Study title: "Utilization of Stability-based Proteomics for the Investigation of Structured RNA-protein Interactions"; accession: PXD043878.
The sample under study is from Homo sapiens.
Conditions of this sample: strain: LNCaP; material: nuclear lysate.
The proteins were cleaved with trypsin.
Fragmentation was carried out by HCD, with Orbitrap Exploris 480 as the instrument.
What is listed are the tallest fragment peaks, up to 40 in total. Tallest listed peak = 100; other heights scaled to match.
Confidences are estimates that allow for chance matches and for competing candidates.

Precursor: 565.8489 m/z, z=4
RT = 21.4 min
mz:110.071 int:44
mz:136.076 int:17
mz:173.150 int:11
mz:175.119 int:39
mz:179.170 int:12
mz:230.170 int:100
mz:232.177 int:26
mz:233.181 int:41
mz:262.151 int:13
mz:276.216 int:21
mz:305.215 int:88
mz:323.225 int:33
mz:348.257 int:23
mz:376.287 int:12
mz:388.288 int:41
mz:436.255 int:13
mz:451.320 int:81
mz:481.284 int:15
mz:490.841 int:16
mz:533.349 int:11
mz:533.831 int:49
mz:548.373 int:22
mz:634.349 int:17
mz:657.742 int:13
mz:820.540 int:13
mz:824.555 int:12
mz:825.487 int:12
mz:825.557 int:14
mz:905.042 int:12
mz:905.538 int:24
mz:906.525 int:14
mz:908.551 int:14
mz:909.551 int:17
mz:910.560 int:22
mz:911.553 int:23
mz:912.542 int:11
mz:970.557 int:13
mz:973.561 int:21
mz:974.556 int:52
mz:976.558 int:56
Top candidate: none found
Neutral mass: 2259.366 Da